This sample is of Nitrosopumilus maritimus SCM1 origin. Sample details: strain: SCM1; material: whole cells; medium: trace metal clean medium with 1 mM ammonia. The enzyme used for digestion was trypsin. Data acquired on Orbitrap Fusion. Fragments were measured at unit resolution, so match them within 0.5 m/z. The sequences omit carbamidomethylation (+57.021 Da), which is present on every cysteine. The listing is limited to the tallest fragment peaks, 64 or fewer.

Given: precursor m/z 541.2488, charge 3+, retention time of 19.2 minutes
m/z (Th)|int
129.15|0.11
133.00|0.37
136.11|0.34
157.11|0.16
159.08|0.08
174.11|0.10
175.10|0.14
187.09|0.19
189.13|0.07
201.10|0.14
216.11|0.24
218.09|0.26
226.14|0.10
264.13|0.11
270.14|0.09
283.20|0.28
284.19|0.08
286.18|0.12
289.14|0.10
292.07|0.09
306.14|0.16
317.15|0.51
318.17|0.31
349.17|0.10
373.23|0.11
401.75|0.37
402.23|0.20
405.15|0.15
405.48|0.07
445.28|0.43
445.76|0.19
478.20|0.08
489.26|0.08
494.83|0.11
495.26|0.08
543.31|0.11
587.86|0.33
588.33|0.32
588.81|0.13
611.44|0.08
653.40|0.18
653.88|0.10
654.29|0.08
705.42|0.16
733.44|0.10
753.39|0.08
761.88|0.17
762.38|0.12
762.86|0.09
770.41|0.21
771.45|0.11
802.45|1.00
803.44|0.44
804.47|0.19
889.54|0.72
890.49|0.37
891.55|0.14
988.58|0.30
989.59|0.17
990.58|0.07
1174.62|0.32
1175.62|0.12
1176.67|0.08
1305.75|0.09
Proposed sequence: VGCMGEVSPYHVMR (0.99)
Molecular formula: C68H108N20O20S3 | Calculated monoisotopic mass: 1620.7211 Da | Mass error: +2.1 ppm | Intensity explained: 58% | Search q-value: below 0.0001 | From protein: Serine--pyruvate transaminase (Nmar_1731, A9A2V0) | Location: 336-349
Marked peaks: a2+ 129.15, imm(Y) 136.11, b2+ 157.11, b3++ 159.08, y1+ 175.10, a3+ or y2-NH3+ 289.14, y2+ 306.14, b3+ 317.15, y9+++ 373.23, b8-H2O++ or y6++ 401.75, y3+ 405.15, y7++ 445.28, y8++ 494.83, y10++ 587.86, y11++ 653.40, y5+ 705.42, b7+ or y12++ 733.44, y13++ 761.88, y6+ 802.45, y6+ 13C 803.44, y7+ 889.54, y7+ 13C 890.49, y8+ 988.58, y8+ 13C 989.59, y10+ 1174.62, y10+ 13C 1175.62, y11+ 1305.75